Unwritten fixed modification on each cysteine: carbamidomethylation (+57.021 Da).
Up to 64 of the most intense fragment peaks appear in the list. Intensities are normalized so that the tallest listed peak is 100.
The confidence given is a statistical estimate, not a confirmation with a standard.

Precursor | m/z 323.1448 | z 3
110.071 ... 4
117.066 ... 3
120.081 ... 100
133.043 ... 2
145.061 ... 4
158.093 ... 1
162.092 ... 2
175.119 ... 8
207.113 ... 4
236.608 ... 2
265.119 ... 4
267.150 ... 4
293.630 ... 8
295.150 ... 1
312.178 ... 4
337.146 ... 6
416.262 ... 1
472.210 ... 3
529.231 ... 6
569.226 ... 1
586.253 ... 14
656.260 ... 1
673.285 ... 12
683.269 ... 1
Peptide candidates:
1. FFSGGCHR (prob. 99%)
Calculated mass: 966.4130 Da
Error: -0.5 ppm
Matched intensity: 95%
Cleavages seen: 6 of 7
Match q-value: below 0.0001
Protein: Tissue factor pathway inhibitor 2 (TFPI2, P48307)
Fragment assignments: y1 at 175.119; y2 at 312.178; y3 at 472.210; y3²⁺ at 236.608; y4 at 529.231; y4²⁺ at 265.119; y5 at 586.253; y5²⁺ at 293.630; y6 at 673.285; y6²⁺ at 337.146; y1-NH3 at 158.093; y2-NH3 at 295.150; y5-NH3 at 569.226; a2 at 267.150; int SG-CO at 117.066; int SG at 145.061; immonium H at 110.071; immonium F at 120.081; immonium C(cam) at 133.043

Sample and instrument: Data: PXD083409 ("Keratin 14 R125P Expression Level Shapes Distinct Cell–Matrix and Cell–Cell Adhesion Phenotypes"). The sample analysed here came from Homo sapiens. Cells grown 72 h, crosslinked with DTBP, lysed in RIPA, cell bodies washed off, adhesion complexes scraped, acetone-precipitated, in-gel trypsin digested; nanoLC-MS/MS (UltiMate 3000, Q Exactive HF, 60 min gradient), Mascot/Scaffold spectral counting. Conditions of this sample: material: integrin adhesion complexes from keratinocytes; time: 72 h culture; extract: DTBP-crosslinked integrin adhesion complex isolation, in-gel trypsin digestion. Digestion protease: trypsin. Instrument for these spectra: Q Exactive HF.